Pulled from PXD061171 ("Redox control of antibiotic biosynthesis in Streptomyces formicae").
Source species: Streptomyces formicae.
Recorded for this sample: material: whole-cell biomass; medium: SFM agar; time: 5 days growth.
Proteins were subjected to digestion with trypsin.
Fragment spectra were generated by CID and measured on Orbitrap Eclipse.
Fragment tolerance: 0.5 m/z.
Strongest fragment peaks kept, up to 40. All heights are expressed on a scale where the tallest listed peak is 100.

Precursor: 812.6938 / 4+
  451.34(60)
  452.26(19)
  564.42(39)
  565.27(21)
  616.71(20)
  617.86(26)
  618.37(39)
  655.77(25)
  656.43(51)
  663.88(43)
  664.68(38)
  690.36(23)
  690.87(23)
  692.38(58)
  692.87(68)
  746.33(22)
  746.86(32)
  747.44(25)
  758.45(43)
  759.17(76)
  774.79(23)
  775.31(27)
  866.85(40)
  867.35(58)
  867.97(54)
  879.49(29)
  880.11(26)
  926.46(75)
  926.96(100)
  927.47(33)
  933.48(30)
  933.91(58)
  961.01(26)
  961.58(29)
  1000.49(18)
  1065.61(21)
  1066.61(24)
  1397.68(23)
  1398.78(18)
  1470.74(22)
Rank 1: [+304.2071]-DGSFDLAC[+57.0215]SAYGALPFVAEPVLVLK[+304.2071]
Confidence in the match: 0.90
Also possible: n/a
Precursor mass error: -1.1 ppm
Intensity explained: 20%
Bond coverage: 5 of 24
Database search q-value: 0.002
From protein: SAM-dependent methyltransferase (KY5_1953, A0A291Q5F5)
Taxon: Streptomyces formicae
Measured neutral mass: 3246.746 Da
Residues the ladder does not order: D1-A10, A13-L14, P15-L24
Peak annotations:
mz,ion
451.34,y1
867.35,b14^2
758.45,y11^2 or y4-H2O
564.42,y2 or b3
879.49,y14^2
775.31,b12^2
961.01,y15^2
452.26,y1 isotope